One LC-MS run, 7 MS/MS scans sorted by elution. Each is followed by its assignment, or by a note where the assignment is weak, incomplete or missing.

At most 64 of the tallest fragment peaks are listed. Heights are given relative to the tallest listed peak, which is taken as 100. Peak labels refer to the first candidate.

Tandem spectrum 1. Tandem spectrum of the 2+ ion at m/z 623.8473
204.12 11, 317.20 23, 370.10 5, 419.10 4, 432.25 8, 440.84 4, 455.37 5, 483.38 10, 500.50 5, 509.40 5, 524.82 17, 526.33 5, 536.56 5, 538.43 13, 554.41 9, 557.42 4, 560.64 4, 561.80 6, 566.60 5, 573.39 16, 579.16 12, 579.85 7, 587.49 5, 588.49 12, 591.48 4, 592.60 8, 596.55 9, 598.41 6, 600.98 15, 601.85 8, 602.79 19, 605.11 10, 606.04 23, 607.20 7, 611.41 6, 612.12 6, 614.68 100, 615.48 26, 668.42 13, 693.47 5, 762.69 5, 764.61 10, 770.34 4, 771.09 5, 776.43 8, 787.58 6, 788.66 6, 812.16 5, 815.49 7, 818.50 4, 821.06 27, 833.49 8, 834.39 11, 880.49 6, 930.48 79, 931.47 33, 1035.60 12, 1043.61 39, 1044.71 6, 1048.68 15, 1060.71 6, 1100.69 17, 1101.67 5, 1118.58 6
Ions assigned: y2 +GK 204.12 | y3 +L 317.20 | y4 +D 432.25 | y6 +NF 693.47 | y7 +A 764.61 | b5 483.38 | b6 +A 554.41 | b7 +N 668.42 | b8 +F 815.49 | b9 +D 930.48 | b10 +L 1043.61 | b11 +G 1100.69 | a5 455.37 | a8 787.58 | parent-H2O++ 614.68 | b9 iso1 931.47 | b10 iso1 1044.71 | b11 iso1 1101.67
Proposed sequence: RAAALANFDLGK
Probability correct: 50%
Alternatives: RAAAIANFDLGK - 50%
I/L variants: identical fragment masses.

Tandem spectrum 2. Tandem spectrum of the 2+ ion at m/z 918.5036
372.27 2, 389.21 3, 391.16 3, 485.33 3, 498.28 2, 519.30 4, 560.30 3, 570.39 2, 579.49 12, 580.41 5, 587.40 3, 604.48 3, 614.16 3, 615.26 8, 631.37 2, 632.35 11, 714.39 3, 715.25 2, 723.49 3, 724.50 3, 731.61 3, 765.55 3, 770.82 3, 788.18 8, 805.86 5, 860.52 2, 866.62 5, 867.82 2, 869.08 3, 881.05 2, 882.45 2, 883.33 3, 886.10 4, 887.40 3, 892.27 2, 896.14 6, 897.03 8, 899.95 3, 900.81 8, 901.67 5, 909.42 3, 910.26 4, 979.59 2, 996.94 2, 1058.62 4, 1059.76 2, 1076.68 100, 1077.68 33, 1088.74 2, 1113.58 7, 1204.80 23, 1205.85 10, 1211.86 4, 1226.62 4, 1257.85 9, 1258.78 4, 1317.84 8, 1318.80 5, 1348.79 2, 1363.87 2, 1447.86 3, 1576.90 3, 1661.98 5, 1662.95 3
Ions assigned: y4 579.49 | y6 +AD 765.55 | y7 +T 866.62 | y8 +L 979.59 | y9 +P 1076.68 | y10 +K 1204.80 | y11 +L 1317.84 | y12++ +Q 723.49 | y13++ +E 788.18 | b3 +FNE 391.16 | b4 +Q 519.30 | b5 +L 632.35 | b11 1257.85 | b14 +YLK 1661.98 | y9-H2O 1058.62 | b5-NH3 615.26 | a5 604.48 | y4 iso1 580.41 | y9 iso1 1077.68 | y10 iso1 1205.85 | b11 iso1 1258.78 | y11 iso1 1318.80 | b14 iso1 1662.95
Proposed sequence: FNEQLKPLTADYLKR
Probability correct: 99%

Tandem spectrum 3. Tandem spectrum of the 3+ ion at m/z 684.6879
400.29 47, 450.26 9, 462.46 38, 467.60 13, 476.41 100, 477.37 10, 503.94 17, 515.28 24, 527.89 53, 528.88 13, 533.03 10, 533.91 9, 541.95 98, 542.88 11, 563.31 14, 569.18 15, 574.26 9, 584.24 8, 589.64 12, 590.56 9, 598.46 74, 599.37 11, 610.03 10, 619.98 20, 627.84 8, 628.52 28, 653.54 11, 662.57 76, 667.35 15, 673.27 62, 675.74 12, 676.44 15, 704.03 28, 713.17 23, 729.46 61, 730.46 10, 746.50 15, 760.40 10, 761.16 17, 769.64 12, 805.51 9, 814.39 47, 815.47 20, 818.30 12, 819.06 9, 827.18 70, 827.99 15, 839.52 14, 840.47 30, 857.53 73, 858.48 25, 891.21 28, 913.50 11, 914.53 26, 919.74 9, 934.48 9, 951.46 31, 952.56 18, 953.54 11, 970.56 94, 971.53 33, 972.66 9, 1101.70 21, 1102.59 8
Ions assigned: y3 +QPR 400.29 | y4 +D 515.28 | y5 +I 628.52 | y6 +T 729.46 | y7 +Q 857.53 | y8 +L 970.56 | y9 +M 1101.70 | y10++ +H 619.98 | b7 814.39 | b8 +H 951.46 | b8++ 476.41 | b9++ +M 541.95 | b10++ +L 598.46 | b11++ +Q 662.57 | b12++ +T 713.17 | b13++ +I 769.64 | b14++ +D 827.18 | b15++ +Q 891.21 | y7-H2O 839.52 | y7-NH3 840.47 | b11-H2O++ 653.54 | b12-H2O++ 704.03 | y6 iso1 730.46 | b7 iso1 815.47 | y7 iso1 858.48 | b8 iso1 952.56 | y8 iso1 971.53 | y9 iso1 1102.59
Proposed sequence: GRLEIMNHMLQTIDQPR
Probability correct: 99%

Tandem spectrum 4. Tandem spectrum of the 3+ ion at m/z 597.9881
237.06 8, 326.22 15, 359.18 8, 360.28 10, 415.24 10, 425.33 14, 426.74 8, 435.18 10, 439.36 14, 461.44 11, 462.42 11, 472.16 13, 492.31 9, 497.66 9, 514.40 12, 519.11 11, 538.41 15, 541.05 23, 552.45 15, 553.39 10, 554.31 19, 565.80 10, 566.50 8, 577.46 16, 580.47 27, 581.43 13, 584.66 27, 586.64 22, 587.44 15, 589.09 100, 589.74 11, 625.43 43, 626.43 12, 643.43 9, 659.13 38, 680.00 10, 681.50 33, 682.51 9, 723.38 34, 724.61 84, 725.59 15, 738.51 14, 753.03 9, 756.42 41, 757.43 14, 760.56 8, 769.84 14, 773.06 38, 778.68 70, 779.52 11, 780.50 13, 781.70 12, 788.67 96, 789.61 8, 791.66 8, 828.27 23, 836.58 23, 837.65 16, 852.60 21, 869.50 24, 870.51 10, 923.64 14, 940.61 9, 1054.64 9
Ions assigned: y3 +HLR 425.33 | y4 +I 538.41 | y5 +S 625.43 | y6 +L 738.51 | y7 +N 852.60 | y8 +A 923.64 | y13++ 778.68 | y14++ +V 828.27 | b2 +HV 237.06 | b6 756.42 | b7 +I 869.50 | b7++ 435.18 | b8 +A 940.61 | b9 +N 1054.64 | b10++ +L 584.66 | b13++ +SIH 753.03 | y9++ or b9-H2O++ 519.11 | y5 iso1 626.43 | b6 iso1 757.43 | b7 iso1 870.51
Proposed sequence: HVFEQDIANLSIHLR
Probability correct: 99%

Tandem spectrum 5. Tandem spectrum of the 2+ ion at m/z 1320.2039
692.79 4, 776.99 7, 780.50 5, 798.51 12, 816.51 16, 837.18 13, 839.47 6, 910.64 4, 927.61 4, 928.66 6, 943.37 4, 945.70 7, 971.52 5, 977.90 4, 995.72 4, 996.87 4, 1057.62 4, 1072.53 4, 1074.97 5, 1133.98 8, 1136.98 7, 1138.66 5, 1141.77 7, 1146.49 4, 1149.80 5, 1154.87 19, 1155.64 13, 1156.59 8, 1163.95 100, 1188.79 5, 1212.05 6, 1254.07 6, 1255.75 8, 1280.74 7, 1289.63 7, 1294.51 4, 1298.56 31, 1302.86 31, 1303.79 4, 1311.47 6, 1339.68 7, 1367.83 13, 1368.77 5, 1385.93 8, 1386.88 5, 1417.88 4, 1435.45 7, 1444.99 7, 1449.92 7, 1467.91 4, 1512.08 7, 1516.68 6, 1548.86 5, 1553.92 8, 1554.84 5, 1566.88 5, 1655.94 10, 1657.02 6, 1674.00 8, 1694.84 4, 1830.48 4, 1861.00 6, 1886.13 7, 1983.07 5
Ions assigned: y7 816.51 | y8 +E 945.70 | y12 1385.93 | y15++ +TGE 837.18 | y21++ 1163.95 | b13 1367.83 | b16 +VVE 1694.84 | y7-H2O 798.51 | y8-H2O 927.61 | y8-NH3 928.66 | y9-NH3 1057.62 | y11-NH3 1255.75 | y14-H2O 1553.92 | y15-NH3 1655.94 | y17-NH3 1886.13 | y21-H2O++ 1154.87 | b14-NH3 1449.92 | b15-NH3 1548.86 | parent-H2O++ 1311.47 | y12 iso1 1386.88 | y15-NH3 iso1 1657.02
Proposed sequence: LAEPIVNTETGEIVVEEGTVLDRR
Probability correct: 90%

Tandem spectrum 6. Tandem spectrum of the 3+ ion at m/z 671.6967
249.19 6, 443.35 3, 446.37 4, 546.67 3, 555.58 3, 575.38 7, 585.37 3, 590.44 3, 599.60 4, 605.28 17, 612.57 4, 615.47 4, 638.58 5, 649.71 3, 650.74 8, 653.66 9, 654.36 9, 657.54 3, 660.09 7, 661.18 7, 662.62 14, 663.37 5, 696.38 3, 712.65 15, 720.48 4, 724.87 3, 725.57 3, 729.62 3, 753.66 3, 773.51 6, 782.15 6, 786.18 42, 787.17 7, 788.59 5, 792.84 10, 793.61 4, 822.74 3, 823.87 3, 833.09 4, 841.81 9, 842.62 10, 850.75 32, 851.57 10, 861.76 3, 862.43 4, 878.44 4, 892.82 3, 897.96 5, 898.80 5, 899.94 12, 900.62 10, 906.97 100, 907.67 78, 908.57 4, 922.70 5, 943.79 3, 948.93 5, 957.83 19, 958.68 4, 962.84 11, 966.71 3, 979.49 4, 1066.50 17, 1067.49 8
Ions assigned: y8 979.49 | y10++ +ML 612.57 | y12++ +AE 712.65 | y13++ +F 786.18 | y14++ +E 850.75 | y15++ +L 906.97 | y15+++ 605.28 | y16++ +T 957.83 | b4 443.35 | b5 +F 590.44 | y14-H2O++ or y14-NH3++ 841.81
Proposed sequence: VTLEFAEMLNSIKDFKK
Probability correct: 99%

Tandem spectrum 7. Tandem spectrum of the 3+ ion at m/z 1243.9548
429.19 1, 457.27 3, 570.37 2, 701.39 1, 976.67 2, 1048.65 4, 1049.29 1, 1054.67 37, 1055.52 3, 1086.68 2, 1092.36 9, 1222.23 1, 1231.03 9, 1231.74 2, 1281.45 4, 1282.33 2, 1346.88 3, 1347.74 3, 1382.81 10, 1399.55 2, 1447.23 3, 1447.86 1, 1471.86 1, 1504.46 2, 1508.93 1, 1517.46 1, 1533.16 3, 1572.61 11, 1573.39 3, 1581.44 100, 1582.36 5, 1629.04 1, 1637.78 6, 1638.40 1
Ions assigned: y22++ 1231.03 | y23++ +T 1281.45 | y24++ +M 1346.88 | y29+++ 1054.67 | y30++ +I 1637.78 | y30+++ 1092.36 | b4 457.27 | b5 +I 570.37 | y29-NH3++ 1572.61
Proposed sequence: [-17.0265]-QVFVIPGNEAMTPIAEVHTEISEPDHQAILDFAK
Probability correct: 60%

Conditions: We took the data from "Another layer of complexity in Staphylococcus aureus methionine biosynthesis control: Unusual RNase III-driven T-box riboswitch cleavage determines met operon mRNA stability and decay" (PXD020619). Sample species: Staphylococcus aureus subsp. aureus str. Newman. The sample: strain: Newman; material: cells; medium: chemically defined medium without methionine; treatment: methionine addition after methionine deprivation; dose: 10 mM methionine; time: 240 min after methionine addition; method: Orbitrap Elite, label-free. Enzyme used for proteolysis: trypsin. MS2 fragmentation method: CID. The fragment scans are low resolution (about ±0.5 m/z).